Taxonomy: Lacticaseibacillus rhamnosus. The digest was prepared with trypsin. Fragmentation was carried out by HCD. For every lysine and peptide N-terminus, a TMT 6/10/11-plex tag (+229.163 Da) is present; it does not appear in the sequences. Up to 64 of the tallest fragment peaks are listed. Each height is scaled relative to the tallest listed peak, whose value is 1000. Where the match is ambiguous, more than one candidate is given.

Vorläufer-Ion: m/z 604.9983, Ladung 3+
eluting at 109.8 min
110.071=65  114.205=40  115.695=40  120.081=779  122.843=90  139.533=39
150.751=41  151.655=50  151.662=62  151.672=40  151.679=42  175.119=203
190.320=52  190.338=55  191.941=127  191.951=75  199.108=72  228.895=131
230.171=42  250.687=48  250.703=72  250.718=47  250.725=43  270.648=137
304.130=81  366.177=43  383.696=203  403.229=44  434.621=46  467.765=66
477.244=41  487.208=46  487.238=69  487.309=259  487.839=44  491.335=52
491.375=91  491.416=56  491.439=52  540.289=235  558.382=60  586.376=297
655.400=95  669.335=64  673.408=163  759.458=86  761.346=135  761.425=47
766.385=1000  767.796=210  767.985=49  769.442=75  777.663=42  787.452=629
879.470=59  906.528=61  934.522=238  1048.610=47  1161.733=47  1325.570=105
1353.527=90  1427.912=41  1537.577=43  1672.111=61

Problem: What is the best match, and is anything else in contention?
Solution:
* SIGVSNFLPEHIDR (prob. 99%)

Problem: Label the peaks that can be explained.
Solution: immonium H = 110.071, immonium F = 120.081, y1 = 175.119, tag ion = 230.171, y4++ = 270.648, int HID = 366.177, y6++ = 383.696, y3 = 403.229, int LPEH = 477.244, b3 = 487.309, y4 = 540.289, a4 = 558.382, b4 = 586.376, b5-H2O = 655.400, y5 = 669.335, b5 = 673.408, a6 = 759.458, y6 = 766.385, b6-H2O = 769.442, b6 = 787.452, y7 = 879.470, a7 = 906.528, b7 = 934.522

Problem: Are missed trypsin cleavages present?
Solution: Zero.

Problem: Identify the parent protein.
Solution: 2,5-diketo-D-gluconic acid reductase (BWR10_03470, A0A179XJ96), residues 132 to 145 (other genes whose proteins hold it: 1).